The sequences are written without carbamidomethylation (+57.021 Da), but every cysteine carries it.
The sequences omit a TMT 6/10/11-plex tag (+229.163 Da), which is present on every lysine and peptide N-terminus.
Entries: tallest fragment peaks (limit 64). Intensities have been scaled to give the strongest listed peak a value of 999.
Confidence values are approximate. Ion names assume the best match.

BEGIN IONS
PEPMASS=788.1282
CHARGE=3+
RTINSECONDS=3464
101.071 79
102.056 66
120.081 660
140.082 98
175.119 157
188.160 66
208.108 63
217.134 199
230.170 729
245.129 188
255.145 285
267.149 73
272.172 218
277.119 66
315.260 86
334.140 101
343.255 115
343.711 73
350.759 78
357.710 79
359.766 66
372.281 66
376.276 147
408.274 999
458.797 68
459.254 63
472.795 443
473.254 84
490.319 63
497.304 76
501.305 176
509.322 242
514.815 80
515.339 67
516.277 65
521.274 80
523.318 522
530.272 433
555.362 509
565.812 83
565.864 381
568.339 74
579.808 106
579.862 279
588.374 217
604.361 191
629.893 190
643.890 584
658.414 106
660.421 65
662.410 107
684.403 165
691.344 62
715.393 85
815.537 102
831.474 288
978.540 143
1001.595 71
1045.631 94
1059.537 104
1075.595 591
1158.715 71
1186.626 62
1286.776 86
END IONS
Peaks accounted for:
| m/z | ion |
|---|---|
| 175.119 | y1 +R |
| 272.172 | y2 +P |
| 555.362 | y5 +GLL |
| 684.403 | y6 +E |
| 831.474 | y7 +F |
| 978.540 | y8 +F |
| 1075.595 | y9 +P |
| 516.277 | y13 3+ |
| 343.255 | b1 +L |
| 350.759 | b2 2+ +K |
| 815.537 | b3 +D |
| 408.274 | b3 2+ |
| 472.795 | b4 2+ +E |
| 1045.631 | b5 +T |
| 523.318 | b5 2+ |
| 1158.715 | b6 +L |
| 579.862 | b6 2+ |
| 1286.776 | b7 +Q |
| 643.890 | b7 2+ |
| 255.145 | y2-NH3 |
| 1186.626 | y10-NH3 |
| 315.260 | a1 |
| 217.134 | internal PF-CO |
| 245.129 | internal PF |
| 277.119 | internal FE |
| 334.140 | internal FEG |
| 691.344 | internal PFFEGL |
| 101.071 | immonium Q |
| 102.056 | immonium E |
| 120.081 | immonium F |
| 230.170 | tag ion |
Peptide: LKDETLQPFFEGLLPR isolated at M+1 (prob. 90%)
Elemental formula: C105[13C]8H179N23[15N]2O29; Calculated mass: 2360.3510 Da; Cleavages seen: 13 of 15; Neutral mass: 2361.363 Da (M+1 peak); Residues the ladder does not order: G12-L14

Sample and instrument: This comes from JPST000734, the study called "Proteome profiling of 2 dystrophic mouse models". Species of origin: Mus musculus. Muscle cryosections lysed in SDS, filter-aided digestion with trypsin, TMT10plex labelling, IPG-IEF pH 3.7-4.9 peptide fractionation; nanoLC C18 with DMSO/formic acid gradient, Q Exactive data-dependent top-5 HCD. Sample conditions: strain: C57BL/6 background; material: tibialis anterior muscle; health: mixed: healthy and Duchenne muscular dystrophy models; time: 16 weeks of age; multiplexed genotypes: wild type, mdx, mdx52 (3 mice each); fraction: IEF fraction 59. The peptides result from digestion with trypsin. Setup: Q Exactive, HCD.